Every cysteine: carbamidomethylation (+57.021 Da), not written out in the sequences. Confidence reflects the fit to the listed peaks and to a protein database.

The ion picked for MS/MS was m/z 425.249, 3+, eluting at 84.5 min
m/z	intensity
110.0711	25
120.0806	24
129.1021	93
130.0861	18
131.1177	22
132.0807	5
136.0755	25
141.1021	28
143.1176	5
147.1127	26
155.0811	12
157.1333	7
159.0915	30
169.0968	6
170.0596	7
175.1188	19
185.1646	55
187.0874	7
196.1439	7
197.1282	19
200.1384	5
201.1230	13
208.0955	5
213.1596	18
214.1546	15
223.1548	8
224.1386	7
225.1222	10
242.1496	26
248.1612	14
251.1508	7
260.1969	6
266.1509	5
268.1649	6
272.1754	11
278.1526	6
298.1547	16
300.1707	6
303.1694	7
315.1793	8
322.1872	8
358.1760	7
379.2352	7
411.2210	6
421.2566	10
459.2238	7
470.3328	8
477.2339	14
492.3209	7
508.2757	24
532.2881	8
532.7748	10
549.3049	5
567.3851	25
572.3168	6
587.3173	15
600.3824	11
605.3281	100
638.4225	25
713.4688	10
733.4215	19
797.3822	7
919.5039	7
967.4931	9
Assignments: 147.11 (y1 +K) | 248.16 (y2 +T) | 411.22 (y3 +Y) | 508.28 (y4 +P) | 605.33 (y5 +P) | 303.17 (y5++) | 733.42 (y6 +K) | 919.50 (y7 +W) | 242.15 (b2 +IQ) | 129.10 (y1-H2O) | 130.09 (y1-NH3) | 587.32 (y5-H2O) | 572.32 (y9-NH3++) | 224.14 (b2-H2O) | 225.12 (b2-NH3) | 214.15 (a2) | 358.18 (int PPY) | 459.22 (int PPYT) | 136.08 (immonium Y) | 159.09 (immonium W)
Putative IDs:
- IQLWKPPYTK (0.99)
Modified residues: none | Formula: C63H96N14O14 | Share of listed intensity explained: 46% | Bond coverage: 8 of 9 | Protein: NEDD8 ultimate buster 1 (Nub1, P54729) | Precursor neutral mass: 1272.725 Da

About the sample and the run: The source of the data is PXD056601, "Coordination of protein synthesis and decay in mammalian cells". Sample origin: Mus musculus. The study asks how changes in global protein synthesis rates alter protein degradation and dilution rates in mammalian cells. It combines live-cell imaging and modelling with label-free proteomics of mouse fibroblasts (NIH/3T3) and mouse embryonic stem cells (CGR8) treated with cycloheximide or DMSO vehicle. Protein digestion was performed with trypsin. MS2 spectra: HCD, acquired on Orbitrap Exploris 480.